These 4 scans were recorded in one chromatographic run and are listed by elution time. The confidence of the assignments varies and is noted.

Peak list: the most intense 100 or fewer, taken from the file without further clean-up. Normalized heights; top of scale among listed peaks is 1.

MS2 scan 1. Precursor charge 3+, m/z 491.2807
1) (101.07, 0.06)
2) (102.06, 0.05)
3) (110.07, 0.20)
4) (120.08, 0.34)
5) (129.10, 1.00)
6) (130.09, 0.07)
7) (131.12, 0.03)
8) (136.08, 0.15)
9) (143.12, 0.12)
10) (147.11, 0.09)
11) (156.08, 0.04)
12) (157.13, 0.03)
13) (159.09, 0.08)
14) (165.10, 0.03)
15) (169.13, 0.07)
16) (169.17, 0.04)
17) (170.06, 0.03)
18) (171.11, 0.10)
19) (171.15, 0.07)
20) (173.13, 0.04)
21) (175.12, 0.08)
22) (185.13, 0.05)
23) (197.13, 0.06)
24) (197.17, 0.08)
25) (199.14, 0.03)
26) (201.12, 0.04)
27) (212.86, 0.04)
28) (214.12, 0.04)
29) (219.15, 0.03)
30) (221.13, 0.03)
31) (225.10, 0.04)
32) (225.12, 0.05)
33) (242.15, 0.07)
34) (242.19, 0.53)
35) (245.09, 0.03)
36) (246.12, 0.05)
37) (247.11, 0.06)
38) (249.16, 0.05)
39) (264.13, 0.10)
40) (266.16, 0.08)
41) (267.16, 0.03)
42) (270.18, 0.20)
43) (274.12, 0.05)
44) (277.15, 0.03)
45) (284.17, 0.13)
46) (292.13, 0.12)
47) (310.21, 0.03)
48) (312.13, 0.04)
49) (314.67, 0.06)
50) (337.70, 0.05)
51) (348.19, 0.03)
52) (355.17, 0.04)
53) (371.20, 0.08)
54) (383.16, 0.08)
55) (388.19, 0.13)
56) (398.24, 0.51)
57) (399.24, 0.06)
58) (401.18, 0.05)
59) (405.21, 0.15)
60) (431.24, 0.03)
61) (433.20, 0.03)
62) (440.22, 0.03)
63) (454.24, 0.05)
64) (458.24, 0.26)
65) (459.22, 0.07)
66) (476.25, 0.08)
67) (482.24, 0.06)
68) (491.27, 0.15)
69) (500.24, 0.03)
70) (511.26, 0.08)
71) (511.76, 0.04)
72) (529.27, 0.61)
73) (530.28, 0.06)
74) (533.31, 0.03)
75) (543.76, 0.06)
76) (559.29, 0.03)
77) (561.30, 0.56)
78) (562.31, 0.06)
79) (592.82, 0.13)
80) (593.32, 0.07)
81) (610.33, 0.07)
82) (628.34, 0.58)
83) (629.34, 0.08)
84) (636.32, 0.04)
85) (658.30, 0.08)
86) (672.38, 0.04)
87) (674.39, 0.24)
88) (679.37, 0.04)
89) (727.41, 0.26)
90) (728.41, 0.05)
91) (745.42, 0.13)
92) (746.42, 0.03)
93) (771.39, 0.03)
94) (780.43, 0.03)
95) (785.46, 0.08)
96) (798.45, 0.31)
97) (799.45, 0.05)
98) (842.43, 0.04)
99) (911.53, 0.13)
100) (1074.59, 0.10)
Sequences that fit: {"(+57.02)-VIQYLAVVASSHK": "75%"}
Peak identities: y1 (147.11); y2 (284.17); y3 (371.20); y4 (458.24); y5 (529.27); y6 (628.34); y6++ (314.67); y7 (727.41); y8 (798.45); y9 (911.53); y10 (1074.59); b2 (270.18); b3 (398.24); b4 (561.30); b5 (674.39); b6 (745.42); y1-NH3 (130.09); y2-H2O (266.16); y4-H2O (440.22); y5-H2O (511.26); y6-H2O (610.33); y8-H2O (780.43); y11-H2O++ (592.82); a1 (129.10); a2 (242.19); a4 (533.31); int(AV-CO) (143.12); int(LA-CO) (157.13); int(AV) (171.11); int(VV-CO) (171.15); int(LA) (185.13); int(VV) (199.14); int(SH) (225.10); int(IQ) (242.15); int(YL-CO) (249.16); int(QY-CO) (264.13); int(YL) (277.15); int(QY) (292.13); int(SSH) (312.13); int(YLA) (348.19); int(ASSH) (383.16); int(IQY) (405.21); int(QYLA) (476.25); imm. Q (101.07); imm. H (110.07); imm. Y (136.08); b3 isotope (399.24); y5 isotope (530.28); b4 isotope (562.31); y6 isotope (629.34); y7 isotope (728.41); b6 isotope (746.42); y8 isotope (799.45)

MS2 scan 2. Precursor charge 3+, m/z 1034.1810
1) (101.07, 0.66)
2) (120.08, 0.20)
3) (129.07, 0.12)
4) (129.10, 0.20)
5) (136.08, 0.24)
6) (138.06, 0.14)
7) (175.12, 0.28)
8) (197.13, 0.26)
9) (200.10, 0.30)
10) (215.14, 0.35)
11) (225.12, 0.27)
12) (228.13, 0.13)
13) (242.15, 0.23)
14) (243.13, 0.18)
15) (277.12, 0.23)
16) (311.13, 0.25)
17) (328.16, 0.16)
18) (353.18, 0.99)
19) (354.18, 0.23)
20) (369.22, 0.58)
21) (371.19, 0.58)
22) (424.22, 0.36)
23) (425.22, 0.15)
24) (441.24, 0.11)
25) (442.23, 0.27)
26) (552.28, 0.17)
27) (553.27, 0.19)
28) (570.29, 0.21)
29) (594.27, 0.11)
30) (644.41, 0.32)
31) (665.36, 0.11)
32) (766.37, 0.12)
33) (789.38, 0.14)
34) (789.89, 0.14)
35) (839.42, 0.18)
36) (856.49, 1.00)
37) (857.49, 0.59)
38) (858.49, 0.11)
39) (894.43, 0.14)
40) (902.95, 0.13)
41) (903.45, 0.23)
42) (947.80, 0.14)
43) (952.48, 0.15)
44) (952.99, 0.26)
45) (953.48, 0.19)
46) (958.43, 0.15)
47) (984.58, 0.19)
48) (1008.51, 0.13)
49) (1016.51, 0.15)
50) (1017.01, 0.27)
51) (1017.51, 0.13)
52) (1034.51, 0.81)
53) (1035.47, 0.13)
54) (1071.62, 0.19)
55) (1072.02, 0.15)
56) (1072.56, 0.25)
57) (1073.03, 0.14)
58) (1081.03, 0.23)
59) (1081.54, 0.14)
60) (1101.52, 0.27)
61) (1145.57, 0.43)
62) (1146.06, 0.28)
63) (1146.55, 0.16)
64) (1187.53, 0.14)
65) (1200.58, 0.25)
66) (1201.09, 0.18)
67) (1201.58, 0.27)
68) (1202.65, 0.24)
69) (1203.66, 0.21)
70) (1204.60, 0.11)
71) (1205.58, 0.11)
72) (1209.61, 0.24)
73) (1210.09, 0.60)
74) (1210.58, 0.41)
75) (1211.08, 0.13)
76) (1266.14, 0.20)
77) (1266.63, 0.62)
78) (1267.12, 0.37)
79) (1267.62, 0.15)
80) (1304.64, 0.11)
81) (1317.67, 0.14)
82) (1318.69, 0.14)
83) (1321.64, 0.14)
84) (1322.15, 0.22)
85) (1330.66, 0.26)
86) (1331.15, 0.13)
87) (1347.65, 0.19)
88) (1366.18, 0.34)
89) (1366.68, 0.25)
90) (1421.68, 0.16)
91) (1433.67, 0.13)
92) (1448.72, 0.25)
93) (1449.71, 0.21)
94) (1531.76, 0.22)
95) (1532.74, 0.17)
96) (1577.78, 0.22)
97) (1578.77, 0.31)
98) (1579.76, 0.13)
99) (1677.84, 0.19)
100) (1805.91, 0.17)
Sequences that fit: {"ELQAQLQEQ(+0.98)QVQVEMDMSKPDLTAALR": "60%", "ELQAQLQEQQ(+0.98)VQVEMDMSKPDLTAALR": "30%", "ELQAQLQ(+0.98)EQQVQVEMDMSKPDLTAALR": "5%"}
The doubt is over which residue is modified.
Peak identities (best match): y1 (175.12); y6 (644.41); y8 (856.49); y9 (984.58); y10 (1071.62); y11 (1202.65); y12 (1317.67); y13 (1448.72); y14 (1577.78); y14++ (789.38); y16++ (902.95); y17++ (952.48); y18++ (1016.51); y19++ (1081.03); b2 (243.13); b3 (371.19); b4 (442.23); b5 (570.29); y16-NH3++ (894.43); y19-H2O++ (1072.02); y21-H2O++ (1200.58); y23-NH3++ (1321.64); b2-H2O (225.12); b3-H2O (353.18); b4-H2O (424.22); b5-H2O (552.28); b6-H2O (665.36); a2 (215.14); int(QA) (200.10); int(QV) (228.13); int(LQ) (242.15); int(QAQ) (328.16); int(LQAQ) (441.24); imm. Q (101.07); b3-H2O isotope (354.18); b4-H2O isotope (425.22); y14++ isotope (789.89); y8 isotope (857.49); y8 2nd isotope (858.49); y16++ isotope (903.45); y17++ isotope (952.99); y17++ 2nd isotope (953.48); y18++ isotope (1017.01); y18++ 2nd isotope (1017.51); y19++ isotope (1081.54); y21-H2O++ isotope (1201.09); y11 isotope (1203.66); y23-NH3++ isotope (1322.15); y13 isotope (1449.71)

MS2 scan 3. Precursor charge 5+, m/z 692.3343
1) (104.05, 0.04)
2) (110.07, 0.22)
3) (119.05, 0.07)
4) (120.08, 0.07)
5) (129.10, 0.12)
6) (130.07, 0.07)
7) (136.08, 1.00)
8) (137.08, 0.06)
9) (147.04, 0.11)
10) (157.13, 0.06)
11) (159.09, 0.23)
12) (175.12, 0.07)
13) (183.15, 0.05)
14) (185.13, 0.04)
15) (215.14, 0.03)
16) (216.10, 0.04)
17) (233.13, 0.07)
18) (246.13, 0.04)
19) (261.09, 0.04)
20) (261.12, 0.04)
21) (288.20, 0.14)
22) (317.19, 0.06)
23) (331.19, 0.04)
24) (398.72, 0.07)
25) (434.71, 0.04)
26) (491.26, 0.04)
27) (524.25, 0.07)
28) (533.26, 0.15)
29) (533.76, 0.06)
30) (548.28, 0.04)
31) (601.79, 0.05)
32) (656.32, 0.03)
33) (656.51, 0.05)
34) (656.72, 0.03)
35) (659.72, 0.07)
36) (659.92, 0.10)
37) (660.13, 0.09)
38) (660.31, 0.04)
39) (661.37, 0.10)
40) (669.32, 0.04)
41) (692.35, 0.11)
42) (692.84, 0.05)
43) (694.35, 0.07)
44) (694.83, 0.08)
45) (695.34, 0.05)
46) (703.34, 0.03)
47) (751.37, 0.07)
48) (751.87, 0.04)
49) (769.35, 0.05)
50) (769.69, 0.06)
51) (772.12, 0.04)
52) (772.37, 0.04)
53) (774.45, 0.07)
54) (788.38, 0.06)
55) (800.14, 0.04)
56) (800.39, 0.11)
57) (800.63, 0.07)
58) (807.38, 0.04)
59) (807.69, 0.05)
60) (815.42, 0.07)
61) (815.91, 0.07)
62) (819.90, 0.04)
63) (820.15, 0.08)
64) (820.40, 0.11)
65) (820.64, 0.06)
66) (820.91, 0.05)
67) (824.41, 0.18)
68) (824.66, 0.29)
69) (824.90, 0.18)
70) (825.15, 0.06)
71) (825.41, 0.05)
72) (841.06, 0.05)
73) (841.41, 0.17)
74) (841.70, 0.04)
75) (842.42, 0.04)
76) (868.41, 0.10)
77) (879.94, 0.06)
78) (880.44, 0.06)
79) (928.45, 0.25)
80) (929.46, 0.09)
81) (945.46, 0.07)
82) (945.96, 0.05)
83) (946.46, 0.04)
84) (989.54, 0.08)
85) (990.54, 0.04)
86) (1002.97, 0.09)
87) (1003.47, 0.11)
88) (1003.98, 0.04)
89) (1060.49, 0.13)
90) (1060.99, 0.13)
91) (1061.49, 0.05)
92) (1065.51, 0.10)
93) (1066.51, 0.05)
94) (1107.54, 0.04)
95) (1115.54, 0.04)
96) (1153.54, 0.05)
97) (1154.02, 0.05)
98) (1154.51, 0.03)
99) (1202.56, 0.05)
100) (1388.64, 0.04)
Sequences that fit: {"YPIE(+14.02)HGIITNWDDMEKIWHHSFYNELR": "80%"}
Peak identities: y1 (175.12); y2 (288.20); y5 (694.35); y6 (841.41); y7 (928.45); y8 (1065.51); y8++ (533.26); y9 (1202.56); y9++ (601.79); y10 (1388.64); y10++ (694.83); y11++ (751.37); y12++ (815.42); y13++ (879.94); y14++ (945.46); y15++ (1002.97); y16++ (1060.49); y17++ (1153.54); y17+++ (769.35); y18+++ (807.38); y19+++ (841.06); y26^5 (659.72); b2 (261.12); y8-H2O++ (524.25); a2 (233.13); int(IT) (215.14); int(TN) (216.10); int(ME) (261.09); int(PIE(+14.02)H) (491.26); int(PIE(+14.02)HG) (548.28); int(PIE(+14.02)HGI) (661.37); imm. M (104.05); imm. H (110.07); imm. F (120.08); imm. Y (136.08); imm. W (159.09); imm. Y isotope (137.08); y8++ isotope (533.76); y26^5 isotope (659.92); y26^5 2nd isotope (660.13); y10++ isotope (695.34); y11++ isotope (751.87); y17+++ isotope (769.69); y12++ isotope (815.91); y13++ isotope (880.44); y7 isotope (929.46); y14++ isotope (945.96); y14++ 2nd isotope (946.46); y15++ isotope (1003.47); y15++ 2nd isotope (1003.98); y16++ isotope (1060.99); y16++ 2nd isotope (1061.49); y8 isotope (1066.51)

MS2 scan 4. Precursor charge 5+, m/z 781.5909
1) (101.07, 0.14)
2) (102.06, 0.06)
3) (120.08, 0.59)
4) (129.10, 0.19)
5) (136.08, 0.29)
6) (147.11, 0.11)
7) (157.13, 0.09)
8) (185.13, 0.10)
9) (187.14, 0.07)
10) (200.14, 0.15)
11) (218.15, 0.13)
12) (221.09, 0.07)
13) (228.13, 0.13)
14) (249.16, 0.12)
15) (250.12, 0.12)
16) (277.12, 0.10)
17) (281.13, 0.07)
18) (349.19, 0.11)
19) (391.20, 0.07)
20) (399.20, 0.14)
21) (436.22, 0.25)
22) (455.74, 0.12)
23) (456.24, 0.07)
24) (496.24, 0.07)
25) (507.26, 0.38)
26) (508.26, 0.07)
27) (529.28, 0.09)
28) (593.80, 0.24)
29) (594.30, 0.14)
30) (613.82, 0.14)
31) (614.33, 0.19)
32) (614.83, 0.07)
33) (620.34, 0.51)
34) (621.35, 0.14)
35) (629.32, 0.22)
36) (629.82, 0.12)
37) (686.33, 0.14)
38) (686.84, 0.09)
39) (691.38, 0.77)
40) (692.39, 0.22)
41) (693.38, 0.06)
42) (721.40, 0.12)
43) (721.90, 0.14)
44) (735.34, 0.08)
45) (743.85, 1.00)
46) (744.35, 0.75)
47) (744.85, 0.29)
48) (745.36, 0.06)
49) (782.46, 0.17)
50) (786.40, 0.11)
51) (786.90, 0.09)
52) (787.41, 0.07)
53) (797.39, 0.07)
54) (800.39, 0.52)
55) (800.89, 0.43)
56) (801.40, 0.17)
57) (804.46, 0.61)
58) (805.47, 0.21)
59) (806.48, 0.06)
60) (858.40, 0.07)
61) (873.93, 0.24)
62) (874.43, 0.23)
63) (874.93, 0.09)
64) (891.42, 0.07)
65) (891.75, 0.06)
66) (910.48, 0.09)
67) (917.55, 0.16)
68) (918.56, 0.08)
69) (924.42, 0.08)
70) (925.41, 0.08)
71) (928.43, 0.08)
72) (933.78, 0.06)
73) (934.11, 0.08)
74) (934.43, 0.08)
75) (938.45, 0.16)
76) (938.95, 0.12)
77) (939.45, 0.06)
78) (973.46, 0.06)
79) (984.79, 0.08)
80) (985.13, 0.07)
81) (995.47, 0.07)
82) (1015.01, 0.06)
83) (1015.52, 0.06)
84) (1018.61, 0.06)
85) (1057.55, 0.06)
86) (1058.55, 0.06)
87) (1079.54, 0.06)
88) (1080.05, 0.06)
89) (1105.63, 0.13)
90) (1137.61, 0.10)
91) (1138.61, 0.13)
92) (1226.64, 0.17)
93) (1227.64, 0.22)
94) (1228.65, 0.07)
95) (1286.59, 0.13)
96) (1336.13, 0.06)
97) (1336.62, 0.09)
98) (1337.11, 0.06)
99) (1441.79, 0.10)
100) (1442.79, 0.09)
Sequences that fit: {"YGVKPHDIFEANDLFENTN(+0.98)HTQVQSTLLALASMAK": "65%", "YGVKPHDIFEANDLFENTNHTQ(+0.98)VQSTLLALASMAK": "25%", "YGVKPHDIFEANDLFEN(+0.98)TNHTQVQSTLLALASMAK": "5%"}
The doubt is over which residue is modified.
Peak identities (best match): y1 (147.11); y2 (218.15); y3 (349.19); y4 (436.22); y5 (507.26); y6 (620.34); y7 (691.38); y8 (804.46); y9 (917.55); y11 (1105.63); y20++ (1079.54); b2 (221.09); b7 (797.39); b7++ (399.20); b8 (910.48); b8++ (455.74); b9 (1057.55); b9++ (529.28); b10++ (593.80); b11++ (629.32); b12++ (686.33); b13++ (743.85); b13+++ (496.24); b14++ (800.39); b15++ (873.93); b16++ (938.45); b17++ (995.47); b22++ (1286.59); b23++ (1336.13); y1-H2O (129.10); y2-H2O (200.14); y14-H2O++ (721.90); b13-NH3++ (735.34); int(LA-CO) (157.13); int(LA) (185.13); int(QV) (228.13); int(FE) (277.12); imm. Q (101.07); imm. E (102.06); imm. F (120.08); imm. Y (136.08); y5 isotope (508.26); b10++ isotope (594.30); y6 isotope (621.35); b11++ isotope (629.82); b12++ isotope (686.84); y7 isotope (692.39); y7 2nd isotope (693.38); b13++ isotope (744.35); b13++ 2nd isotope (744.85); b13++ 3rd isotope (745.36); b14++ isotope (800.89); b14++ 2nd isotope (801.40); y8 isotope (805.47); y8 2nd isotope (806.48); b15++ isotope (874.43); b15++ 2nd isotope (874.93); b16++ isotope (938.95); b16++ 2nd isotope (939.45); b9 isotope (1058.55); y20++ isotope (1080.05)

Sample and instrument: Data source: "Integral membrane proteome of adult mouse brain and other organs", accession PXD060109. Organism(s): Mus musculus. Conditions of this sample: genotype: wild type; material: bladder; extract: integral membrane fraction (carbonate-extracted); time: adult. Protein cleavage by trypsin.